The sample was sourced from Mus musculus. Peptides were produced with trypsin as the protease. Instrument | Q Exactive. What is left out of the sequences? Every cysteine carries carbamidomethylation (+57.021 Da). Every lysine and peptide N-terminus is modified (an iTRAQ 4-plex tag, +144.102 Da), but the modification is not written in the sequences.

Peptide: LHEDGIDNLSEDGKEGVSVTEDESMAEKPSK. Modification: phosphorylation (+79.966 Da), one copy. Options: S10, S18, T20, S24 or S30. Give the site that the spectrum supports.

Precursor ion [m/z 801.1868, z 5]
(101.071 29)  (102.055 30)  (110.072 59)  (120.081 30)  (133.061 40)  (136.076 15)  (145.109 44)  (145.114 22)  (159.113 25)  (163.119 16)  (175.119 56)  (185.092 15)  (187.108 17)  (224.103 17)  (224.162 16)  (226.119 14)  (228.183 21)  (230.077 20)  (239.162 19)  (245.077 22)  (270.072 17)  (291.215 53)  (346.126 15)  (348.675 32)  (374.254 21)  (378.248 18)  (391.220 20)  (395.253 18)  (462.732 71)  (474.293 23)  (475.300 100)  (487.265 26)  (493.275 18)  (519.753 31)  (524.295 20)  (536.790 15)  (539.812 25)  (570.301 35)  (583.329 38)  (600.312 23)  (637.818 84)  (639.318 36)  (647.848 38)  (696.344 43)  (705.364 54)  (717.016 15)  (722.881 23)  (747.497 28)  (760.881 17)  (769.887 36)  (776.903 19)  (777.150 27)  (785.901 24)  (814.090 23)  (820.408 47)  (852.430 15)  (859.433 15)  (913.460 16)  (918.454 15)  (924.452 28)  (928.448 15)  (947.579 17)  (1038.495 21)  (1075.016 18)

Localized to S10: LHEDGIDNLS[+79.9663]EDGKEGVSVTEDESMAEKPSK. y19+++ at 814.090, y20+++ at 852.430 and y14++ at 913.460 can be explained by S10 but not by S18. The ion evidence from y19+++ at 814.090, y12++ at 820.408 and y14++ at 913.460 matches a modified S10 and not a modification on T20. The modification must be on S10, not on S24, to fit y9++ at 647.848, y10++ at 705.364 and y12++ at 820.408.

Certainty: 90%
Not ruled out: LHEDGIDNLSEDGKEGVS[+79.9663]VTEDESMAEKPSK (10%)
Explained peaks (best match): 102.055 [Imm-E], 110.072 [Imm-H], 145.109 [tag ion], 159.113 [int. VS-CO], 185.092 [int. PS], 187.108 [int. VS], 230.077 [int. DN], 245.077 [int. ED], 291.215 [y1], 346.126 [int. TED], 348.675 [b5++], 374.254 [y4++], 378.248 [y2], 395.253 [b2], 462.732 [b7++], 474.293 [y6++], 475.300 [y3], 519.753 [b8++], 524.295 [b3], 539.812 [y7++], 583.329 [y8++], 639.318 [b4], 647.848 [y9++], 696.344 [b5], 705.364 [y10++], 747.497 [y4], 760.881 [y11-H2O++], 769.887 [y11++], 814.090 [y19+++], 820.408 [y12++], 852.430 [y20+++], 913.460 [y14++], 924.452 [b7], 947.579 [y6], 1038.495 [b8]